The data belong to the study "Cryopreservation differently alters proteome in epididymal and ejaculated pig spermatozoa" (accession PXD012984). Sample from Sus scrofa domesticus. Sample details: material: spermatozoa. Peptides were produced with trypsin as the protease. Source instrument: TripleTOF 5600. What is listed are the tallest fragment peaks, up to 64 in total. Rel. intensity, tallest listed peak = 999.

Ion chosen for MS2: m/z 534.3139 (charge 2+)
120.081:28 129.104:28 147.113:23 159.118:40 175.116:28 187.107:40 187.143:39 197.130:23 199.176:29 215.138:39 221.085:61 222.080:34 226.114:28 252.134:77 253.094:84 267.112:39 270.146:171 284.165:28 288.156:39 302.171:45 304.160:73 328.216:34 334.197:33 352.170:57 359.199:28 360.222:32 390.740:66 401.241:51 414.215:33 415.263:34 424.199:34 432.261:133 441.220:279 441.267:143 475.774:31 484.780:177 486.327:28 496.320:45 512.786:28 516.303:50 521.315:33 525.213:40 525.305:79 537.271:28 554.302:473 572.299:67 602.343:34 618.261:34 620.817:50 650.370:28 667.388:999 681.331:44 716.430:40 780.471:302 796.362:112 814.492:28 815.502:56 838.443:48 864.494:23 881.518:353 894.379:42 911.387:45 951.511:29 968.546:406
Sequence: VSTILLHER, probability 0.99
Modified residues: none; Chemical formula: C47H82N14O14; Error: -0.2 ppm; Matched intensity: 74%; Backbone bonds with an ion: 8 of 8; Observed mass: 1066.613 Da; Order not shown by the fragments: none
Ion assignments:
ion	m/z
y1	175.116
b2	187.107
internal-TI-CO	187.143
internal-TI-H2O	197.130
internal-TI	215.138
b3-H2O	270.146
b3	288.156
internal-STI	302.171
y2	304.160
y5++	334.197
y6++	390.740
b4	401.241
y3-NH3	424.199
y7-H2O++	432.261
y3	441.220
y7++	441.267
y8-H2O++	475.774
y8++	484.780
b5-H2O	496.320
precursor-H2O++	525.305
y4-NH3	537.271
y4	554.302
y5-NH3	650.370
y5	667.388
y6	780.471
y7-NH3	864.494
y7	881.518
y8-NH3	951.511
y8	968.546